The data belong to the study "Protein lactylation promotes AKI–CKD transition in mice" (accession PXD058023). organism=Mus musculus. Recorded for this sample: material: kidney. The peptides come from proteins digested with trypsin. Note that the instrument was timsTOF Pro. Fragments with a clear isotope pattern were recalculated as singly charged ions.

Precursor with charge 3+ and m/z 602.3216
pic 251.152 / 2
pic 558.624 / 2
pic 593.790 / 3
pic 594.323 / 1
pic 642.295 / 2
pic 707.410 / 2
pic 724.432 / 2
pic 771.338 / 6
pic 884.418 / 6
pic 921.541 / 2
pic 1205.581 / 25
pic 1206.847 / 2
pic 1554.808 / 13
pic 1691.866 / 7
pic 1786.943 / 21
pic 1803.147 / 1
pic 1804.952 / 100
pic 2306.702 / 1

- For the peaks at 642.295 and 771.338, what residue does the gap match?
  Taking the difference yields 129.043, in agreement with glutamate (E), residue mass 129.043.

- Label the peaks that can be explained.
  642.295 is y5, 771.338 is y6 +E, 884.418 is y7 +L, 1554.808 is y12, 1691.866 is y13 +H, 251.152 is b2 +IH, 594.323 is b5 +TLE, 707.410 is b6 +L, 921.541 is b7 +K[hydroxyisobutyryl], 1804.952 is parent

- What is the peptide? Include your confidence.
  IHTLELK[hydroxyisobutyryl]LEESHNR, 90%

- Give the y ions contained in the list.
  y5, y6, y7, y12 and y13.

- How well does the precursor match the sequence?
  Calculation gives m/z 602.3232, hence an error of -2.7 ppm.